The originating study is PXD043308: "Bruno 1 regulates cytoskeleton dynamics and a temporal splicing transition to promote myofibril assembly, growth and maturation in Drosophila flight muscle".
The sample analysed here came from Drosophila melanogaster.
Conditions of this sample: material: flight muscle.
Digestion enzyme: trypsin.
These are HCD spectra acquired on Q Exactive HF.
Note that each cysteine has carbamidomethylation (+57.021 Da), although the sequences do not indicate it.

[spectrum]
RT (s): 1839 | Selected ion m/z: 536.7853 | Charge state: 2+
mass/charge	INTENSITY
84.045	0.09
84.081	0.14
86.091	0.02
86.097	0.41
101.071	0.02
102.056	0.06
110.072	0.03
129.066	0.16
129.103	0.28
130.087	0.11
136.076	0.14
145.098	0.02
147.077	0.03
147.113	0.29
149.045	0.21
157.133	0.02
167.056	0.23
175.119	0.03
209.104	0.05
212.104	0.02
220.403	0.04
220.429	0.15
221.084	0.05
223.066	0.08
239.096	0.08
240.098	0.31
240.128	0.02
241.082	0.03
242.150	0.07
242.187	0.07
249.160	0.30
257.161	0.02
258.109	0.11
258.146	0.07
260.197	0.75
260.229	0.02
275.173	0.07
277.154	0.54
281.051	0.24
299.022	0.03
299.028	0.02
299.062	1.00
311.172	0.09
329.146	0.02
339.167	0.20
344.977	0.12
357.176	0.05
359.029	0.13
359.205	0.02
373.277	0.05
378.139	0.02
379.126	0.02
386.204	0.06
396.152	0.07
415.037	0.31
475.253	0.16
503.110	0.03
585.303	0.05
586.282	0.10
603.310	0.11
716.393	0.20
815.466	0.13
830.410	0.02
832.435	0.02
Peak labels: y(1) +K (147.113); y(2) +Q (275.173); y(4) +AE (475.253); y(5) +Q (603.310); y(6) +L (716.393); y(7) +V (815.466); b(2) +EQ (258.109); b(3) +V (357.176); y(1)-18 (129.103); y(1)-17 (130.087); y(2)-18 (257.161); y(2)-17 (258.146); y(3)-18 (386.204); y(5)-18 (585.303); y(5)-17 (586.282); b(2)-18 (240.098); b(2)-17 (241.082); b(3)-18 (339.167); a(1) (102.056); int QAE (329.146); imm. E-18 (84.045); imm. K-17 (84.081); imm. L/I (86.097); imm. Q (101.071)
Possible identities:
  EQVLQAEQK - 99%
Intensity explained: 37%
Bond coverage: 6 of 8
Measured neutral mass: 1071.556 Da